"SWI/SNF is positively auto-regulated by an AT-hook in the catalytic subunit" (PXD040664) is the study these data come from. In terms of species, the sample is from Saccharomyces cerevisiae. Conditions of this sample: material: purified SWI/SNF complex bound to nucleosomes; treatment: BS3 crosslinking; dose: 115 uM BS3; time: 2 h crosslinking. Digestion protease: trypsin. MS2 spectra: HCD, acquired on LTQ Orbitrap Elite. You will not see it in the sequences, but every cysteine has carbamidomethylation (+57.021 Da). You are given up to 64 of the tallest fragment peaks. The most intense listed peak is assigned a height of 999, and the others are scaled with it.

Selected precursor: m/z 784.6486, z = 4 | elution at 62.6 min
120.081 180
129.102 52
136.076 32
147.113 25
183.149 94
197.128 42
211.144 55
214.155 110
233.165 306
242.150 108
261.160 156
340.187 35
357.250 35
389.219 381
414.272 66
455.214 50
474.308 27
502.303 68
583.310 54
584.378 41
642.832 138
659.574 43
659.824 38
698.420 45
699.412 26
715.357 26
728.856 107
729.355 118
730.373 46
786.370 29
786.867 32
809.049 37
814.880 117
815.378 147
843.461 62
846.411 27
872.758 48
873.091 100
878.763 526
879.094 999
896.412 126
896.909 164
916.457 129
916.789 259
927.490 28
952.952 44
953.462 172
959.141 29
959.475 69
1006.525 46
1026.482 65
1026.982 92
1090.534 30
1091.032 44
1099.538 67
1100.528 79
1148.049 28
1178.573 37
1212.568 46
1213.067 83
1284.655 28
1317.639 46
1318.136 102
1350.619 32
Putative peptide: FLQLPIEDKFLYGDGN(+0.98)GKGDNDNGLGPLK
Estimated probability: 98%
PTMs: deamidation on N16
Formula: C141H215N35O46
Calculated mass: 3134.5560 Da
Precursor error: +2.9 ppm
Explained intensity: 88%
Bond coverage: 21 of 28
Source protein: SWI/SNF complex subunit SWI3 (SWI3, P32591)
Neutral mass: 3134.565 Da
Peak labels: 120.08: immonium F; 129.10: y1-H2O; 136.08: immonium Y; 147.11: y1; 183.15: LP-CO internal; 211.14: LP internal; 214.16: LQ-CO internal; 233.17: a2; 242.15: LQ internal; 261.16: b2; 340.19: PIE internal; 357.25: y3; 389.22: b3; 414.27: y4; 455.21: PIED internal; 474.31: a4; 502.30: b4; 583.31: PIEDK internal; 584.38: y6; 642.83: y13++; 698.42: y7; 728.86: y15++; 729.36: y15++ isotope; 730.37: PIEDKF internal; 786.37: y16++; 786.87: y16++ isotope; 814.88: y17++; 815.38: y17++ isotope; 846.41: y24+++; 878.76: y25+++; 879.09: y25+++ isotope; 896.41: y18++; 896.91: y18++ isotope; 916.46: y26+++; 916.79: y26+++ isotope; 927.49: y9; 952.95: y19++; 959.14: y27+++; 959.48: y27+++ isotope; 1026.48: y20++; 1026.98: y20++ isotope; 1090.53: y21++; 1091.03: y21++ isotope; 1099.54: y11; 1148.05: y22++; 1212.57: y23++; 1213.07: y23++ isotope; 1284.66: y13; 1317.64: y25++; 1318.14: y25++ isotope